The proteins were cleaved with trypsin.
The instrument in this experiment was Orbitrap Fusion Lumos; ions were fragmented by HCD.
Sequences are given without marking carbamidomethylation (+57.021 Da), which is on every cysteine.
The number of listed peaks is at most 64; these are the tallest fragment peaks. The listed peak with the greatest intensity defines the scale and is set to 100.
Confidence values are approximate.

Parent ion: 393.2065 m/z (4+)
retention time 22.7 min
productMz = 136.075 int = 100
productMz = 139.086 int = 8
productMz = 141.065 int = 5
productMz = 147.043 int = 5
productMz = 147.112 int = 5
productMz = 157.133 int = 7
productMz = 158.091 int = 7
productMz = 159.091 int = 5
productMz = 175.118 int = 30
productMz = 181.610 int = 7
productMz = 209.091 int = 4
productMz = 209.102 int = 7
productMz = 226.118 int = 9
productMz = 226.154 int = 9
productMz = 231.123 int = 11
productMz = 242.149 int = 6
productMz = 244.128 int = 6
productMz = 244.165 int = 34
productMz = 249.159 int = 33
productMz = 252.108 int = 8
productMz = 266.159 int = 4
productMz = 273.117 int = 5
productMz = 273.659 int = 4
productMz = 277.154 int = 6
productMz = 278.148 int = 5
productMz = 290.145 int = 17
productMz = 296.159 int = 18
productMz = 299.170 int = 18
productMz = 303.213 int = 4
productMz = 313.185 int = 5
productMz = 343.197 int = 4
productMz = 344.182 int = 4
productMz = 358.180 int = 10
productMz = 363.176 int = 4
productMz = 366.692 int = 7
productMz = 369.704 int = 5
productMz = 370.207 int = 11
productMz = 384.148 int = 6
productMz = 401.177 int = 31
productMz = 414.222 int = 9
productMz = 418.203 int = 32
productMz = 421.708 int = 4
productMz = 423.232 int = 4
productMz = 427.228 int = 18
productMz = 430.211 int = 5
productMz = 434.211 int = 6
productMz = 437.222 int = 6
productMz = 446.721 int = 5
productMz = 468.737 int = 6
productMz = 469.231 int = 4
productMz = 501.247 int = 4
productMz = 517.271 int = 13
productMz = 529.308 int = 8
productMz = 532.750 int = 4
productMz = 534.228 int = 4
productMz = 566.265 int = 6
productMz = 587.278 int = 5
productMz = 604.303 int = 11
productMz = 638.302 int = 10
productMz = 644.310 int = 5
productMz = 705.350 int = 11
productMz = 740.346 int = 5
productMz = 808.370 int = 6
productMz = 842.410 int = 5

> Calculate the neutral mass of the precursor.
From (m/z − 1.00728) × 4 we get 1568.797 Da.

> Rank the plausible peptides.
VKDKWAHTSVQDR (99%)

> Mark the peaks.
y1 175.118
y2 290.145
y3 418.203
y4 517.271
y5 604.303
y6 705.350
y7 842.410
y7^2+ 421.708
b3 343.197
y1-17 158.091
y2-17 273.117
y3-17 401.177
y5-17 587.278
internal DKWA 501.247
W immonium 159.091